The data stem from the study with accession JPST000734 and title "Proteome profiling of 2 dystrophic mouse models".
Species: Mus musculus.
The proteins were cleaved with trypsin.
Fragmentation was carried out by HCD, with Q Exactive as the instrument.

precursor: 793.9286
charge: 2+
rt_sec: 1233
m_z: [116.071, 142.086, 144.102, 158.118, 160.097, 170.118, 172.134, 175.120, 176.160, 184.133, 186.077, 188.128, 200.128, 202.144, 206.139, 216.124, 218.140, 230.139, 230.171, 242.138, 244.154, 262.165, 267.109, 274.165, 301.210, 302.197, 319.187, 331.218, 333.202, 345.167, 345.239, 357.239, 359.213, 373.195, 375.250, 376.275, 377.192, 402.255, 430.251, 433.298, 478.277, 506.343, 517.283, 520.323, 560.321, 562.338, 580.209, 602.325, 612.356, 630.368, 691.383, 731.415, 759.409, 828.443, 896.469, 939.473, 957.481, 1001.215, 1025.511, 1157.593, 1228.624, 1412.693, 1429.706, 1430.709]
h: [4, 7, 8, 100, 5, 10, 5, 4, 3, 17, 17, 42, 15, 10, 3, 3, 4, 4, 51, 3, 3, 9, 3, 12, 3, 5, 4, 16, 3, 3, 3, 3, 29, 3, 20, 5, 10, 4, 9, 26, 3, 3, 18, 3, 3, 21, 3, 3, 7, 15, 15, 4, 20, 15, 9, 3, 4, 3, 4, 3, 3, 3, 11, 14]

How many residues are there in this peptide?
Its length is 10 residues.

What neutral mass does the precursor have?
Computed: 1585.843 Da. Method: (m/z − 1.00728) × 2.

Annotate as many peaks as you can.
intact tag at 230.171, a1 at 331.218, b1 at 359.213, y1 at 376.275, a2 at 402.255, b2 at 430.251, y2 at 433.298, b3 at 517.283, y3 at 562.338, b4-18 at 612.356, b4 at 630.368, y4 at 691.383, a5 at 731.415, b5 at 759.409, y5 at 828.443, b6 at 896.469, y6-18 at 939.473, y6 at 957.481, b7 at 1025.511, y8 at 1157.593, y9 at 1228.624

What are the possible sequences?
(+229.16)-EASLEHEEGK(+229.16) 99%